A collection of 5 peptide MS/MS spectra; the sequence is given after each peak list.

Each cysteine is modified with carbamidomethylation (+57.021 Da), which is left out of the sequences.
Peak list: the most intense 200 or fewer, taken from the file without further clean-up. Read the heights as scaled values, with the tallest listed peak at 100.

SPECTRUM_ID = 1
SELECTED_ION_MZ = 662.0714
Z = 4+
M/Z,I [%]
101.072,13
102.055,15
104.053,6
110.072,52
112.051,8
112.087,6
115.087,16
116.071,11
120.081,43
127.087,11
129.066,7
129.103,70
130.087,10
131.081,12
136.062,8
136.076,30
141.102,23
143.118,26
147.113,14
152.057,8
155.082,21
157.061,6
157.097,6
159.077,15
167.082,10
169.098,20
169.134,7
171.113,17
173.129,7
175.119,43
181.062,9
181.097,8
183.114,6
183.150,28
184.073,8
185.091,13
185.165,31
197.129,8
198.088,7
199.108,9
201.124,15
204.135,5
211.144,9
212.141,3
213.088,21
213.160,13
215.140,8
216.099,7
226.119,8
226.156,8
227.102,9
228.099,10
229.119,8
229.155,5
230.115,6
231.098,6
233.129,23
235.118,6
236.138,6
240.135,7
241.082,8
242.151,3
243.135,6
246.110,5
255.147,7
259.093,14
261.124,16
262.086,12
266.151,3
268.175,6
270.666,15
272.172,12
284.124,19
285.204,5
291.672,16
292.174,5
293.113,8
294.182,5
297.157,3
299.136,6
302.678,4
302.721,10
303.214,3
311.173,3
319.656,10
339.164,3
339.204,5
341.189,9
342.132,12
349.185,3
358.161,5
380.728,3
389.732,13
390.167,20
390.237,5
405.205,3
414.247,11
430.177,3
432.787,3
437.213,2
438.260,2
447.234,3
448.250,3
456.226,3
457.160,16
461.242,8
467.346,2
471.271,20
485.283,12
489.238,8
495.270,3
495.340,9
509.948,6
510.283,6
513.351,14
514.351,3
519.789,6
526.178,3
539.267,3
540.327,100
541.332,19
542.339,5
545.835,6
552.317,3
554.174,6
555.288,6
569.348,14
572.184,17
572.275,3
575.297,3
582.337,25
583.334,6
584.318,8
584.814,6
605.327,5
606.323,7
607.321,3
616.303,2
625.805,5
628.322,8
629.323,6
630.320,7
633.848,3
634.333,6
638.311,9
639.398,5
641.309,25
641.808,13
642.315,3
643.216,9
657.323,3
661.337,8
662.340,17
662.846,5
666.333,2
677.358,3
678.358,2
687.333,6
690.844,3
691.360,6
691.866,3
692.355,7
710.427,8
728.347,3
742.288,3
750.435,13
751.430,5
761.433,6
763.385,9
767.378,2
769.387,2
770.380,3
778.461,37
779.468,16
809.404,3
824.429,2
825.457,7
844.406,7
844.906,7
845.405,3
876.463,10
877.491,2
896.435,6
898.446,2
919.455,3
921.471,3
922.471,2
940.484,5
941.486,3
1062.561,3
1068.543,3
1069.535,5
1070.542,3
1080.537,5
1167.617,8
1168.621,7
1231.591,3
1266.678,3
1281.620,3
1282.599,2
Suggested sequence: KRPLPADPYEVPDEDDAVPS(ph)AKR (high, 90%)
Elemental formula: C112H178N31O41P
Explained intensity: 30%
Precursor neutral mass: 2644.256 Da
Residues whose order the peaks leave open: K1-R2, P3-L4, P5-D7, P12-V18, P19-A21
Fragment annotation: 102.055 is E immonium | 112.087 is R-NH3 immonium | 136.076 is Y immonium | 175.119 is y1 | 268.175 is b2-NH3 | 270.666 is y5-H3PO4²⁺ | 284.124 is internal-PAD | 285.204 is b2 | 303.214 is y2 | 319.656 is y5²⁺ | 342.132 is internal-PDE | 380.728 is b7-H2O²⁺ | 389.732 is b7²⁺ | 390.167 is internal-PYE | 390.237 is b7²⁺ iso1 | 438.260 is b8²⁺ | 457.160 is internal-PDED | 467.346 is a4 | 489.238 is internal-PYEV | 495.340 is b4 | 519.789 is b9²⁺ | 540.327 is y5-H3PO4 | 541.332 is y5-H3PO4 iso1 | 542.339 is y5-H3PO4 iso2 | 572.184 is internal-PDEDD | 575.297 is b10-H2O²⁺ | 584.318 is b10²⁺ | 584.814 is b10²⁺ iso1 | 633.848 is b11²⁺ | 638.311 is y5 | 639.398 is y6-H3PO4 | 641.309 is y12-H3PO4²⁺ | 641.808 is y12-H3PO4²⁺ iso1 | 642.315 is y12-H3PO4²⁺ iso2 | 690.844 is y13-H3PO4²⁺ | 710.427 is y7-H3PO4 | 761.433 is b7-NH3 | 778.461 is b7 | 779.468 is b7 iso1 | 825.457 is y8-H3PO4 | 940.484 is y9-H3PO4 | 941.486 is y9-H3PO4 iso1 | 1069.535 is y10-H3PO4 | 1070.542 is y10-H3PO4 iso1 | 1167.617 is b10 | 1168.621 is b10 iso1 | 1266.678 is b11 | 1281.620 is y12-H3PO4

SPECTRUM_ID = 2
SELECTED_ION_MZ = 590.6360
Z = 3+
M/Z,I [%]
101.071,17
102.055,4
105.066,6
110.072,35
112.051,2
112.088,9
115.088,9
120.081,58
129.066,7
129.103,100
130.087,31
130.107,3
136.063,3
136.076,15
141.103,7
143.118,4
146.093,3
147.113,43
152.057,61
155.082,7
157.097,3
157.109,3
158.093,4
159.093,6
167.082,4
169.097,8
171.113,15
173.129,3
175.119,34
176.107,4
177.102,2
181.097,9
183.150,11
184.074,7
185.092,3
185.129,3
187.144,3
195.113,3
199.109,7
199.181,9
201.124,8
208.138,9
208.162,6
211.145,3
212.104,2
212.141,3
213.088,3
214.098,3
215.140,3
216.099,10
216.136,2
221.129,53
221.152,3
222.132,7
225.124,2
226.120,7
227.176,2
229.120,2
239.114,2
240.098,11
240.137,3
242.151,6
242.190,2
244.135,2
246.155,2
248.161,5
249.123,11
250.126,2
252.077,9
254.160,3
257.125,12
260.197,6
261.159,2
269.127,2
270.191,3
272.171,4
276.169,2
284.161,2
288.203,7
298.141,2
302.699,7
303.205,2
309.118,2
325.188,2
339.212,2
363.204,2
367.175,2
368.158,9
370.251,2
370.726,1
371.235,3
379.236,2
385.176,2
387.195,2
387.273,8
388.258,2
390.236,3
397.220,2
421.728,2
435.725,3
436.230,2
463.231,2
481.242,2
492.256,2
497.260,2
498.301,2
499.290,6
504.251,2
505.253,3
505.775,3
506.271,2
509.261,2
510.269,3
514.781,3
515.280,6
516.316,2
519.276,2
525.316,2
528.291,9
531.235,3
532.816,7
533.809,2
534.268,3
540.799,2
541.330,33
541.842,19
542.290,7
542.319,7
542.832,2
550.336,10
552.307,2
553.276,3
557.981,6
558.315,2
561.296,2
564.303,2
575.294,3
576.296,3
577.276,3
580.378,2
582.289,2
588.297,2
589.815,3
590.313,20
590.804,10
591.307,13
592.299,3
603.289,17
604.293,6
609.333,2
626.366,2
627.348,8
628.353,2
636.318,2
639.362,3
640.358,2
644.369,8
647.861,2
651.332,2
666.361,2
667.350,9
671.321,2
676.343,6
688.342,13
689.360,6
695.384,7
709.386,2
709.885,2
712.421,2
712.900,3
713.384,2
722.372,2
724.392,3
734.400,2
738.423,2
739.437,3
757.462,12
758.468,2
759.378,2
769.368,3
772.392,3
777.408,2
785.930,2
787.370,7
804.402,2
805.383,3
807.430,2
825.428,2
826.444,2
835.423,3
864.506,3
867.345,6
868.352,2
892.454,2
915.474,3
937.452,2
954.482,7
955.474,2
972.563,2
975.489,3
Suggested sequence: TFERS(ph)PSKLQQQIK (high, 95%); alternatively TFERSPS(ph)KLQQQIK (very low, 5%)
Elemental formula: C74H125N22O26P
Explained intensity: 35%
Precursor neutral mass: 1768.886 Da
Residues whose order the peaks leave open: T1-F2, E3-R4, S5-K8
Fragment annotation, assuming the first: 101.071 is Q immonium | 102.055 is E immonium | 112.088 is R-NH3 immonium | 120.081 is F immonium | 129.103 is y1-H2O | 130.087 is y1-NH3 | 130.107 is y1-H2O iso1 | 147.113 is y1 | 221.129 is a2 | 222.132 is a2 iso1 | 249.123 is b2 | 250.126 is b2 iso1 | 260.197 is y2 | 379.236 is y6²⁺ | 388.258 is y3 | 498.301 is y4-H2O | 499.290 is y4-NH3 | 506.271 is a4 | 514.781 is b9-H3PO4²⁺ | 516.316 is y4 | 534.268 is b4 | 557.981 is prec-H3PO4³⁺ | 558.315 is prec-H3PO4³⁺ iso1 | 603.289 is b5-H3PO4 | 604.293 is b5-H3PO4 iso1 | 627.348 is y5-NH3 | 628.353 is y5-NH3 iso1 | 644.369 is y5 | 757.462 is y6 | 758.468 is y6 iso1 | 787.370 is b7-H3PO4 | 867.345 is b7-H2O | 868.352 is b7-H2O iso1 | 915.474 is b8-H3PO4

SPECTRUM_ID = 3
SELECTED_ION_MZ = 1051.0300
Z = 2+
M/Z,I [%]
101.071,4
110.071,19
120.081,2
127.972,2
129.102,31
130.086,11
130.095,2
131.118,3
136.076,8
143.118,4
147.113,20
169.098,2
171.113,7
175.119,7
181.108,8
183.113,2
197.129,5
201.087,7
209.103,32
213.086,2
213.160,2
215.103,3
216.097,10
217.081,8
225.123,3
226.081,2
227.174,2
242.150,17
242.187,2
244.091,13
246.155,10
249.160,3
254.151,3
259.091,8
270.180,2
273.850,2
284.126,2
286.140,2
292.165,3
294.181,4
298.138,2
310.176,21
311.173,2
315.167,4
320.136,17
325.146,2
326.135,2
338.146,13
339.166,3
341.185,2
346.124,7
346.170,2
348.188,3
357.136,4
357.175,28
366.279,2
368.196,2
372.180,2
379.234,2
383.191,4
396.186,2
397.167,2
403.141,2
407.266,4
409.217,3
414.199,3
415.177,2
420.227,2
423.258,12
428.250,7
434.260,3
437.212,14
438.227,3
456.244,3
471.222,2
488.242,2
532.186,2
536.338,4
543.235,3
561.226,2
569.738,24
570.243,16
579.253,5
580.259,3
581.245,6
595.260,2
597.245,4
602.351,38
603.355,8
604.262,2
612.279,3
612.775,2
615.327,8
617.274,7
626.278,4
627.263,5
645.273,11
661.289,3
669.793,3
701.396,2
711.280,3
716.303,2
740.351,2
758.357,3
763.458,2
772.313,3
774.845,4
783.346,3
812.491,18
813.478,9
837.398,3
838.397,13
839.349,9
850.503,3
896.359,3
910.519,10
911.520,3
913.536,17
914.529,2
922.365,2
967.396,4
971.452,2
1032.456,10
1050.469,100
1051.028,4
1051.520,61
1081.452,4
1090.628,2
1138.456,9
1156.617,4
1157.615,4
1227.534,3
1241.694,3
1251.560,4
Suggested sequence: HAEVCNQGANGISQVILYK (very high, 99%)
Elemental formula: C90H145N27O29S
Explained intensity: 36%
Precursor neutral mass: 2100.045 Da
Residues whose order the peaks leave open: H1-A2, Q14-V15
Fragment annotation: 101.071 is Q immonium | 110.071 is H immonium | 129.102 is y1-H2O | 130.086 is y1-NH3 | 136.076 is Y immonium | 147.113 is y1 | 181.108 is a2 | 209.103 is b2 | 292.165 is y2-H2O | 310.176 is y2 | 315.167 is internal-SQV | 320.136 is b3-H2O | 338.146 is b3 | 403.141 is internal-CNQ | 409.217 is a4 | 423.258 is y3 | 428.250 is internal-ISQV | 437.212 is b4 | 536.338 is y4 | 561.226 is b11-NH3²⁺ | 569.738 is b11²⁺ | 570.243 is b11²⁺ iso1 | 597.245 is b5 | 617.274 is b12-H2O²⁺ | 626.278 is b12²⁺ | 661.289 is b13-NH3²⁺ | 669.793 is b13²⁺ | 711.280 is b6 | 763.458 is y6 | 774.845 is b15-NH3²⁺ | 783.346 is b15²⁺ | 839.349 is b7 | 850.503 is y7 | 896.359 is b8 | 967.396 is b9 | 1051.028 is prec²⁺ | 1081.452 is b10 | 1138.456 is b11 | 1251.560 is b12

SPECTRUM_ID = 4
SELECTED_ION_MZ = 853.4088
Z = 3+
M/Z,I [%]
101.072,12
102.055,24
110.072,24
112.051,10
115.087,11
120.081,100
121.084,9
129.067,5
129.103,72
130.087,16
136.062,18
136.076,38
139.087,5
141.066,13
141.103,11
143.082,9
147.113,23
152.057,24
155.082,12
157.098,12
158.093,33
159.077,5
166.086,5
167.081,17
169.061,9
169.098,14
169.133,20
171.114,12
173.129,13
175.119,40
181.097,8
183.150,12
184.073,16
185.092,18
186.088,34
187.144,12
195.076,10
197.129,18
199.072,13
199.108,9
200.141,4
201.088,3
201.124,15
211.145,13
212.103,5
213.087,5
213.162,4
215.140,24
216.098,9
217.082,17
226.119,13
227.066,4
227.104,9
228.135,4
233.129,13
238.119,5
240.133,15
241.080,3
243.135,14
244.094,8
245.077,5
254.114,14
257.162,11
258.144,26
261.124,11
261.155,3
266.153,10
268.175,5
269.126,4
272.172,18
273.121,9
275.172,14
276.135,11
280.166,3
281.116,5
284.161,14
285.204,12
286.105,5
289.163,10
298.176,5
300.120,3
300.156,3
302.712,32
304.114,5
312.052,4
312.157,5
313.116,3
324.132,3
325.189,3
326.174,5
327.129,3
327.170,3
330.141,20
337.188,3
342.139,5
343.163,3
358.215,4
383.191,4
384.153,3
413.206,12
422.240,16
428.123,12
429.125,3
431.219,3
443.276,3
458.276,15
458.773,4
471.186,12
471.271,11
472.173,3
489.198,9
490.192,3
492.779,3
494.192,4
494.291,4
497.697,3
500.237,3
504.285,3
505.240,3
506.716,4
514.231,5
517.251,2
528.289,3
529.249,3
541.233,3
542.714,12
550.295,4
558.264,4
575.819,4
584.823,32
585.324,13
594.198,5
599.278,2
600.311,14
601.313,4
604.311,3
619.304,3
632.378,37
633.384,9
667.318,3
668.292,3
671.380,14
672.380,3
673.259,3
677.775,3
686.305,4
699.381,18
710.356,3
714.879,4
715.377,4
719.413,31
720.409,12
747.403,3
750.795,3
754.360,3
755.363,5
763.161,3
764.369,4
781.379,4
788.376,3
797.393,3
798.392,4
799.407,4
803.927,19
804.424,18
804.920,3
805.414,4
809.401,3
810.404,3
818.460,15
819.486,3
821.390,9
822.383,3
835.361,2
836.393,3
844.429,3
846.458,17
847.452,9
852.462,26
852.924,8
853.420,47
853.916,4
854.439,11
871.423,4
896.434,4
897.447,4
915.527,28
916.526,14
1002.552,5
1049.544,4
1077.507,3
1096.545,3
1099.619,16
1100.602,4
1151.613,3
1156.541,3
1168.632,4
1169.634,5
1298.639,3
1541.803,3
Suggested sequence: NASSEITLSEPYS(ph)PSPVSPLFQK (high, 90%)
Elemental formula: C111H173N26O41P
Explained intensity: 38%
Precursor neutral mass: 2557.205 Da
Residues whose order the peaks leave open: N1-A2, S4-E5, I6-S13, P16-V17, P19-L20
Fragment annotation: 101.072 is Q immonium | 102.055 is E immonium | 120.081 is F immonium | 121.084 is F immonium iso1 | 129.103 is y1-H2O | 130.087 is y1-NH3 | 136.076 is Y immonium | 147.113 is y1 | 158.093 is a2 | 169.061 is b2-NH3 | 186.088 is b2 | 257.162 is y2-H2O | 258.144 is y2-NH3 | 266.153 is internal-SPV-H2O | 273.121 is b3 | 275.172 is y2 | 280.166 is internal-SPL-H2O | 284.161 is internal-SPV | 286.105 is internal-SSE-H2O | 298.176 is internal-SPL | 304.114 is internal-SSE | 342.139 is b4-H2O | 358.215 is internal-PLF | 422.240 is y3 | 428.123 is internal-PYS(ph) | 429.125 is internal-PYS(ph) iso1 | 458.276 is y8²⁺ | 458.773 is y8²⁺ iso1 | 471.186 is b5-H2O | 472.173 is b5-NH3 | 489.198 is b5 | 492.779 is y9-H2O²⁺ | 584.823 is y11-H3PO4²⁺ | 585.324 is y11-H3PO4²⁺ iso1 | 632.378 is y5 | 633.384 is y5 iso1 | 686.305 is b7-NH3 | 714.879 is y13-H3PO4²⁺ | 715.377 is y13-H3PO4²⁺ iso1 | 719.413 is y6 | 755.363 is y13-NH3²⁺ | 798.392 is b8-H2O | 915.527 is y8 | 916.526 is y8 iso1 | 1002.552 is y9 | 1099.619 is y10 | 1168.632 is y11-H3PO4 | 1169.634 is y11-H3PO4 iso1

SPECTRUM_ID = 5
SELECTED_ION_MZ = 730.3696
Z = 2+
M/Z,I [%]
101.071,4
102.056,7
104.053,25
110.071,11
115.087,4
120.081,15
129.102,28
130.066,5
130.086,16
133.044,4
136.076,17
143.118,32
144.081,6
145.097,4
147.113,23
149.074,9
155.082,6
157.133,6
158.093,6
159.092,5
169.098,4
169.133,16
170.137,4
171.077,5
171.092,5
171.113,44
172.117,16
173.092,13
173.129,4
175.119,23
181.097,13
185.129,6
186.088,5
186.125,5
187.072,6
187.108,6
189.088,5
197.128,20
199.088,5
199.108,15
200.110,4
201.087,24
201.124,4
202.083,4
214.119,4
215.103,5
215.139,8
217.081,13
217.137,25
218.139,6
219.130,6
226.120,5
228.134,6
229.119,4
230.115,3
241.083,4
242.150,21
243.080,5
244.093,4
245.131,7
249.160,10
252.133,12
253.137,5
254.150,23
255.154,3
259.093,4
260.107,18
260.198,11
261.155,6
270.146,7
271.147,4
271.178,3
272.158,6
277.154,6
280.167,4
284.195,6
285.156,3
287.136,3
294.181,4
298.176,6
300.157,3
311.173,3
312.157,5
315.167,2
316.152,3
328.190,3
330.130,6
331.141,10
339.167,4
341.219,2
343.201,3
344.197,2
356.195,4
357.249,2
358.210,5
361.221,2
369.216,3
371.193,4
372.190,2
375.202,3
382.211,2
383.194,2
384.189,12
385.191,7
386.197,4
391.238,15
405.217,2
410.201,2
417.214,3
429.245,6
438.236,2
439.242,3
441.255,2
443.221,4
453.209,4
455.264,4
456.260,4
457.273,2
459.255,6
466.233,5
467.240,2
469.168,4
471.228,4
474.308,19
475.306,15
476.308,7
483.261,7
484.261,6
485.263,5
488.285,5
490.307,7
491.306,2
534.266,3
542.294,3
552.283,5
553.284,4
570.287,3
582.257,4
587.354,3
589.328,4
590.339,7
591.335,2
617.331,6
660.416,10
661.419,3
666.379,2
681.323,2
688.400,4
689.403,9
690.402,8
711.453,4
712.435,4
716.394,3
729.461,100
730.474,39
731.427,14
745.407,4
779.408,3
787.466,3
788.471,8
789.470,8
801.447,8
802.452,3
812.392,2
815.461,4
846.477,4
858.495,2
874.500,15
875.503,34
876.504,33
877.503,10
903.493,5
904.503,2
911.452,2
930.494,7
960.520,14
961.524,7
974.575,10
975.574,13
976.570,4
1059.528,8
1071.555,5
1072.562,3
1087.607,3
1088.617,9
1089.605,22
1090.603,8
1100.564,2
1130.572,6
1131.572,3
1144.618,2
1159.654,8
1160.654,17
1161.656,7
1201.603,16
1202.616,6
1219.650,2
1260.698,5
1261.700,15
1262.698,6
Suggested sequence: GLAEEGGGEGLVMLK (high, 90%)
Elemental formula: C62H106N16O22S
Explained intensity: 19%
Precursor neutral mass: 1458.725 Da
Residues whose order the peaks leave open: G1-L2, G8-E9, G10-L11
Fragment annotation: 102.056 is E immonium | 104.053 is M immonium | 129.102 is y1-H2O | 130.086 is y1-NH3 | 143.118 is a2 | 147.113 is y1 | 171.113 is b2 | 242.150 is b3 | 244.093 is internal-EGG | 260.198 is y2 | 300.157 is internal-EGL | 330.130 is internal-AEE | 343.201 is a4 | 371.193 is b4 | 391.238 is y3 | 490.307 is y4 | 491.306 is y4 iso1 | 660.416 is y6 | 661.419 is y6 iso1 | 846.477 is y8 | 903.493 is y9 | 904.503 is y9 iso1 | 960.520 is y10 | 961.524 is y10 iso1 | 1071.555 is y11-H2O | 1072.562 is y11-H2O iso1

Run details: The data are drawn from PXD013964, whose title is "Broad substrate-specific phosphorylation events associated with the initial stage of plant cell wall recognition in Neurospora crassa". Source species: Neurospora crassa. Proteins were cut into peptides with trypsin. Acquisition instrument: Q Exactive.